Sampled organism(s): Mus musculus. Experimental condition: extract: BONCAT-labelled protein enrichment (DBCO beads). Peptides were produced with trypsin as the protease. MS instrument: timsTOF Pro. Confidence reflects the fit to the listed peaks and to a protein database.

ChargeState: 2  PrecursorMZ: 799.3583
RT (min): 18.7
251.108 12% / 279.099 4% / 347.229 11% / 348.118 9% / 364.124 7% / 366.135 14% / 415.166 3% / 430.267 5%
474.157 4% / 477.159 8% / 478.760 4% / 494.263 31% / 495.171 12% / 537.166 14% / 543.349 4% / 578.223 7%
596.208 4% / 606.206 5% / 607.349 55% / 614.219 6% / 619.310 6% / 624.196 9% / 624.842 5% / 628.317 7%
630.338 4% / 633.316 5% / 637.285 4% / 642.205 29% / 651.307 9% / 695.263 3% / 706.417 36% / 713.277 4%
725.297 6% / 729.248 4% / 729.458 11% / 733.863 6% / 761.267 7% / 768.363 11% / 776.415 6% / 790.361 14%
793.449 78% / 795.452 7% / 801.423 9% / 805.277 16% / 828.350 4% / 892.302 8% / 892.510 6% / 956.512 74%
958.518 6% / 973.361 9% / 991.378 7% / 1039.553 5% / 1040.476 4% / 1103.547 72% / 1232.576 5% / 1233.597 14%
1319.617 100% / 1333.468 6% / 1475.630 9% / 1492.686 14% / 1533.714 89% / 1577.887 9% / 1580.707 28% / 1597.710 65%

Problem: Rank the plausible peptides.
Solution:
1. DYSEM(ox)YSVIM(ox)TVK (0.99)

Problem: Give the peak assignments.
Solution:
m/z 279.10: b2
m/z 347.23: y3
m/z 348.12: b3-H2O
m/z 366.14: b3
m/z 430.27: y4-CH4SO
m/z 477.16: b4-H2O
m/z 478.76: y8^2
m/z 494.26: y4
m/z 495.17: b4
m/z 543.35: y5-CH4SO
m/z 607.35: y5
m/z 624.20: b5-H2O
m/z 642.21: b5
m/z 651.31: y11-H2O^2
m/z 706.42: y6
m/z 776.42: y7-NH3
m/z 790.36: parent-H2O^2
m/z 793.45: y7
m/z 805.28: b6
m/z 892.30: b7
m/z 892.51: y8-CH4SO
m/z 956.51: y8
m/z 973.36: b8-H2O
m/z 991.38: b8
m/z 1039.55: y9-CH4SO
m/z 1103.55: y9
m/z 1232.58: y10
m/z 1319.62: y11
m/z 1597.71: parent

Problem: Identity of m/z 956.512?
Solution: The peak at m/z 956.512 is y8: the last 8 residues (YSVIMTVK), charge 1+.